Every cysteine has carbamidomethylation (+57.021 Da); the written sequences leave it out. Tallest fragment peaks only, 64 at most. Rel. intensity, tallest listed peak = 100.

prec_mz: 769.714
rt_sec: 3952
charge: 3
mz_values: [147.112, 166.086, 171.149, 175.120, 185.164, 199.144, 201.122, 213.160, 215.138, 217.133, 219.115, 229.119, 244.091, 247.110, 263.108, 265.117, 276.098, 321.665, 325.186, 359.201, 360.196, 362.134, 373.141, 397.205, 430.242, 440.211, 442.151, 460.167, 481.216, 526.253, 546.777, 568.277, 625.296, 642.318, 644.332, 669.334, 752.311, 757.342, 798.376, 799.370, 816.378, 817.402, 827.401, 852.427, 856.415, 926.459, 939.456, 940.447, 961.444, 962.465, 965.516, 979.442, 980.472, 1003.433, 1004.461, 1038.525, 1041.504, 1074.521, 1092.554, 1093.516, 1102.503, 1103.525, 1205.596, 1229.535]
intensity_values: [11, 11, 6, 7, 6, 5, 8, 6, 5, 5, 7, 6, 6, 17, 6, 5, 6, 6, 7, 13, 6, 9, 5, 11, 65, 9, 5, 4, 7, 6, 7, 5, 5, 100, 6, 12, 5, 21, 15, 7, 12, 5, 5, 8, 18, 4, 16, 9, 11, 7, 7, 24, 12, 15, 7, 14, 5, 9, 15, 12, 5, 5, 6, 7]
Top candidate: FPGAVDGATYILVM[Oxidation]VDPDAPSR (0.99)
Modified residues: oxidation on M14; Molecular formula: C103H159N25O33S; Calculated monoisotopic mass: 2306.1253 Da; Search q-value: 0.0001; From protein: Phosphatidylethanolamine-binding protein 4 (PEBP4, Q96S96); Location: 81-102; Precursor neutral mass: 2306.120 Da; Residues the ladder does not order: F1-G3, A4-T9, P17-D18, P20-S21
Matched peaks: 175.120 -> y1, 185.164 -> internal LV-CO, 213.160 -> internal LV, 217.133 -> a2, 219.115 -> internal VM[Oxidation]-CO, 244.091 -> internal DGA, 247.110 -> internal VM[Oxidation], 265.117 -> internal TY, 321.665 -> y6 2+, 325.186 -> internal PGAV, 359.201 -> y3, 360.196 -> internal LVM[Oxidation], 362.134 -> internal M[Oxidation]VD, 430.242 -> y4, 440.211 -> internal PGAVD, 625.296 -> y6-NH3, 642.318 -> y6, 669.334 -> y19 3+, 757.342 -> y7, 798.376 -> b9-H2O, 816.378 -> b9, 852.427 -> y16-NH3 2+, 856.415 -> y8, 961.444 -> b10-H2O, 979.442 -> b10, 1003.433 -> y9, 1074.521 -> b11-H2O, 1092.554 -> b11, 1102.503 -> y10, 1205.596 -> b12

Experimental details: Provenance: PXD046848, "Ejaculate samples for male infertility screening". organism=Homo sapiens. Sample conditions: material: seminal plasma; clinical group: healthy normozoospermic fertile. Peptides were produced with trypsin as the protease. Measured on Q Exactive HF.